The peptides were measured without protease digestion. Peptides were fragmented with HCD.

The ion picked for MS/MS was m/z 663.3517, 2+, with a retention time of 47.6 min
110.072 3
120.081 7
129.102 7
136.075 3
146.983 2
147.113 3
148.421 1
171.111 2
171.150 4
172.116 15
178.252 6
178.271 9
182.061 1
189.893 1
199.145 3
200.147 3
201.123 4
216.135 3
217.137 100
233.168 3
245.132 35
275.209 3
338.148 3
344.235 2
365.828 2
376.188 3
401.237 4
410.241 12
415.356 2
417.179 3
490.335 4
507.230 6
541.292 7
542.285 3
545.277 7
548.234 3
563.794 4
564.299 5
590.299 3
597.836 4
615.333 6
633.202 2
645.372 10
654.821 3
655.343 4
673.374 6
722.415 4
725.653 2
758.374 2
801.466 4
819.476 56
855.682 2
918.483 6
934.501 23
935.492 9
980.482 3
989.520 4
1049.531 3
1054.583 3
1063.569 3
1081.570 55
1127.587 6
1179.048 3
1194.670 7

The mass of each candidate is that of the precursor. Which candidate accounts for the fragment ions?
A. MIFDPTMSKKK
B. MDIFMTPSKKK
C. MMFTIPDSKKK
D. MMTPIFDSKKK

A, namely MIFDPTMSKKK. The b and y ion matches total 14 for A, 9 for B, 6 for C and 6 for D.

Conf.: 0.99
Fragment assignments:
F immonium 120.081
y1-H2O 129.102
y1 147.113
internal SK 216.135
a2 217.137
b2 245.132
y2 275.209
internal IFD 376.188
y7-H2O^2 401.237
y7^2 410.241
internal PTMS 417.179
y4 490.335
b4 507.230
y9^2 541.292
internal PTMSK 545.277
b10^2 590.299
y10^2 597.836
internal PTMSKK 673.374
y6 722.415
y7-H2O 801.466
y7 819.476
y8 934.501
y9-H2O 1063.569
y9 1081.570
y10 1194.670